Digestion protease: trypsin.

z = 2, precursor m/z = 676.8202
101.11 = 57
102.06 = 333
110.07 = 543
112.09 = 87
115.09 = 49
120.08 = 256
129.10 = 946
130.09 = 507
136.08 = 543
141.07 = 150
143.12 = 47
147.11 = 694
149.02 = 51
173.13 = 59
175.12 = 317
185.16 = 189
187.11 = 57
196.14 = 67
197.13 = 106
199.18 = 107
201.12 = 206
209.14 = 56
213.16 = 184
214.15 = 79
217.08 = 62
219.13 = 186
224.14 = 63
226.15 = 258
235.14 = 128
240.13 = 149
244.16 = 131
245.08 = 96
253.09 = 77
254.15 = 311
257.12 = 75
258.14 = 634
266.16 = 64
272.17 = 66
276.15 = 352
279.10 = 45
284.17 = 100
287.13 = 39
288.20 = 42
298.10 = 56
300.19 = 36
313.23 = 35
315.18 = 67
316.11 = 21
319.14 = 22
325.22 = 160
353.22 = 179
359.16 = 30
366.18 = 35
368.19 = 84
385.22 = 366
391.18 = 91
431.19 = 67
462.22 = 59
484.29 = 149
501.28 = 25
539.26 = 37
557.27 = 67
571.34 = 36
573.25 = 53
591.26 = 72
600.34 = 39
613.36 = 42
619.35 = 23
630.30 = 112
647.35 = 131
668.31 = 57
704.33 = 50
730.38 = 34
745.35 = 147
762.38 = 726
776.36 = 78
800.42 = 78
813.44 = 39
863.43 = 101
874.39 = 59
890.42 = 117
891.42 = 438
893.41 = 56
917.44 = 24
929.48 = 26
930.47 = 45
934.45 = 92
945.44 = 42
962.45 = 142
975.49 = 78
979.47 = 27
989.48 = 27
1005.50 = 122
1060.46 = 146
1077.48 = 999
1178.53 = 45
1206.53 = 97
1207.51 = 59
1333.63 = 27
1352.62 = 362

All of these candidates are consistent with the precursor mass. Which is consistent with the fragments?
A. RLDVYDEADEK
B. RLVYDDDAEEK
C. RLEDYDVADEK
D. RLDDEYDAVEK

Best fit: A
Ion matches (b and y): 13 for A, 7 for B, 8 for C and 5 for D.

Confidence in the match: secure
What each peak is: 101.11 is immonium K; 102.06 is immonium E; 112.09 is immonium R-NH3; 129.10 is y1-H2O+; 130.09 is y1-NH3+; 136.08 is immonium Y; 147.11 is y1+; 217.08 is internal DE-CO; 245.08 is internal DE; 258.14 is y2-H2O+; 276.15 is y2+; 279.10 is internal YD; 298.10 is internal DEA-H2O; 315.18 is b5-H2O++; 316.11 is internal DEA; 368.19 is b3-NH3+; 385.22 is b3+; 391.18 is y3+; 462.22 is y4+; 484.29 is b4+; 573.25 is y5-H2O+; 591.26 is y5+; 619.35 is a5+; 647.35 is b5+; 668.31 is prec-NH3++; 745.35 is b6-NH3+; 762.38 is b6+; 863.43 is a7+; 874.39 is b7-NH3+; 891.42 is b7+; 945.44 is b8-NH3+; 962.45 is b8+; 1060.46 is b9-NH3+; 1077.48 is b9+; 1178.53 is y10-H2O+; 1206.53 is b10+